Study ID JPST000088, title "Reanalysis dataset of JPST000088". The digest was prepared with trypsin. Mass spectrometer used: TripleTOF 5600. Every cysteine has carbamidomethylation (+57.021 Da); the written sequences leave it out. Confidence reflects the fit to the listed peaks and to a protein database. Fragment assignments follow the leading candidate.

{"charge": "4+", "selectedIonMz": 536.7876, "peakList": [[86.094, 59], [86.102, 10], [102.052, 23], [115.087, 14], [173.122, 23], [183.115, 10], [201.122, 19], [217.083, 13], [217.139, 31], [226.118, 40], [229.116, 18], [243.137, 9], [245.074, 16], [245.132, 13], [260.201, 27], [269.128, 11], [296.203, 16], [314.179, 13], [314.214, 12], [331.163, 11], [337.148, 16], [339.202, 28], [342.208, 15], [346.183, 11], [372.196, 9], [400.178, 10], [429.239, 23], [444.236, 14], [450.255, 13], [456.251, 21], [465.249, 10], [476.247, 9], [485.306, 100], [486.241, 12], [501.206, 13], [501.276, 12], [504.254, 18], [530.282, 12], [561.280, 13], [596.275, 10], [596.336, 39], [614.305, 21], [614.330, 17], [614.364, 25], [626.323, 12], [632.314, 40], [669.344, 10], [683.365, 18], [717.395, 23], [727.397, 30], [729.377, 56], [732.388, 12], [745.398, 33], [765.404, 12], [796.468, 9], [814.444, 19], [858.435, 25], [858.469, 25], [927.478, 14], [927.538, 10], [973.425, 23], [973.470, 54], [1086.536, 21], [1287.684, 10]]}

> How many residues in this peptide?
20 residues in total.

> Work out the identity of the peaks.
L/I immonium at 86.09, a2 at 217.14, b2 at 245.13, y2 at 260.20, int(TSAA) at 331.16, b3 at 346.18, int(SLLD) at 429.24, y4 at 485.31, b5-H2O at 486.24, b5 at 504.25, y5-H2O at 596.34, b7-H2O at 614.31, y5 at 614.36, b7 at 632.31, b8-H2O at 727.40, y6 at 729.38, b8 at 745.40, y7 at 858.44, b9 at 858.47, b10-H2O at 927.48, y8 at 973.47, y9 at 1086.54

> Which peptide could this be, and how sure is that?
  MITSAAGIISLLDEDEPQLK (confidence 99%)

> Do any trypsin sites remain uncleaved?
Count: 0.

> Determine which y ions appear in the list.
y2, y4, y5, y6, y7, y8 and y9.

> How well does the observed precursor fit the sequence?
The theoretical value, m/z 536.7843, yields a relative error of +6.1 ppm.

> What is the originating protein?
26S proteasome non-ATPase regulatory subunit 1 (PSMD1, Q99460), residues 1 to 20.